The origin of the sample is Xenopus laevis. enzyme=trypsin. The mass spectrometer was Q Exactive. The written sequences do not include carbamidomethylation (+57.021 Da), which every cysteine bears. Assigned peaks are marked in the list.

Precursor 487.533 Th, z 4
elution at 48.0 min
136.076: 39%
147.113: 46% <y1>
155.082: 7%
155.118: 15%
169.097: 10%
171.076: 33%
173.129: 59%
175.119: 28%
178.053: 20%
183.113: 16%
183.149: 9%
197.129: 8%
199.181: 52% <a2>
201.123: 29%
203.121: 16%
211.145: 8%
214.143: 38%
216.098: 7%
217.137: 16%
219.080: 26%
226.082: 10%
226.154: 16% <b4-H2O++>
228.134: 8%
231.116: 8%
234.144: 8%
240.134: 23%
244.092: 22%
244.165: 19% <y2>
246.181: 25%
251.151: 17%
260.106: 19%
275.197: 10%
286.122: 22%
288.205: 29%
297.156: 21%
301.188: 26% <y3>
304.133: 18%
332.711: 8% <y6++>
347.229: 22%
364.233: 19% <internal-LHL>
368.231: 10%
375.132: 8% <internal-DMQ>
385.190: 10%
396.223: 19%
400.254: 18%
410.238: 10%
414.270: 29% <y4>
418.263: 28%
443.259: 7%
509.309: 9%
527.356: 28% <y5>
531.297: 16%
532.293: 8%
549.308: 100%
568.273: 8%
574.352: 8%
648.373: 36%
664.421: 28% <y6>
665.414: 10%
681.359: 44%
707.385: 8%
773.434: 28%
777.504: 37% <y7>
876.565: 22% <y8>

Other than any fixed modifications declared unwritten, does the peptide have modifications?
Modifications to report: none.

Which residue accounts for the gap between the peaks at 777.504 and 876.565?
Difference 99.061, in line with valine (V) (residue mass 99.068).

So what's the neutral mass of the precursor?
With 1.00728 as the proton mass, (m/z − 1.00728) × 4 = 1946.103 Da.

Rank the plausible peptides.
IIKNEVDMQVLHLLGPK
ID confidence: very strong

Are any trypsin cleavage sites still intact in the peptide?
Count: 1. Location: after K3.

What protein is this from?
Glutamine--tRNA ligase (XELAEV_18025932mg, A0A974HMJ7), residues 163 to 179; it is shared, with other genes numbering 3.

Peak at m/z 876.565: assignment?
m/z 876.565 is y8: the last 8 residues (VLHLLGPK), charge 1+.